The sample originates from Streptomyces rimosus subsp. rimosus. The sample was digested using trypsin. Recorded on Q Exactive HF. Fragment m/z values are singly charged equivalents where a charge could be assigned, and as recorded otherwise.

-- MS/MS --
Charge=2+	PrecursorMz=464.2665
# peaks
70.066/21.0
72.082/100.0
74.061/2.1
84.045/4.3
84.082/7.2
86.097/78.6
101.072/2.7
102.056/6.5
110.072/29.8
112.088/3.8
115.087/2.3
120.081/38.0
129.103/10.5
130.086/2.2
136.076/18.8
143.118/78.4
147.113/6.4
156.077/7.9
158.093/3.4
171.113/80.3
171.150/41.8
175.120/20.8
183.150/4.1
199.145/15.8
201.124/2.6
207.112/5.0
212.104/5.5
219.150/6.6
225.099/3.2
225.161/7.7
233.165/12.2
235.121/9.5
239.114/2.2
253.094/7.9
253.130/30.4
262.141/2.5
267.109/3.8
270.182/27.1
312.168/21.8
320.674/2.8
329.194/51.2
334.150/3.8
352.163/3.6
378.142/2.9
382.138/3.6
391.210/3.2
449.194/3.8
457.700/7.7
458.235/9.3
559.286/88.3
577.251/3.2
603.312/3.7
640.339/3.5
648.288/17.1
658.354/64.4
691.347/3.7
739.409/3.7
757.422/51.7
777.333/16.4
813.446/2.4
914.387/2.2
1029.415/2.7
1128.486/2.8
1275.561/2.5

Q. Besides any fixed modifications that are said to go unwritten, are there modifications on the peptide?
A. None.

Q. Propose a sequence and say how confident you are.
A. AVVVTEPGR (confidence 0.99)

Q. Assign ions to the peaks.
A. 70.066 imm(P), 72.082 imm(V), 74.061 imm(T), 84.045 imm(E-H2O), 102.056 imm(E), 112.088 imm(R-NH3), 143.118 a2, 158.093 y1-NH3, 171.113 b2, 171.150 int VV-CO, 175.120 y1, 199.145 int VV, 201.124 int VT, 270.182 b3, 312.168 y3-NH3, 320.674 y6-H2O++, 329.194 y3, 458.235 y4, 559.286 y5, 640.339 y6-H2O, 658.354 y6, 739.409 y7-H2O, 757.422 y7

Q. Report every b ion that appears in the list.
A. b2 and b3.

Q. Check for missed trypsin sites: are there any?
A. No site was missed.

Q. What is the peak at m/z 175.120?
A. At m/z 175.120 the ion is y1, which denotes the last residue (R), charge 1+.

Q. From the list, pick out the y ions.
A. y1, y3, y4, y5, y6 and y7.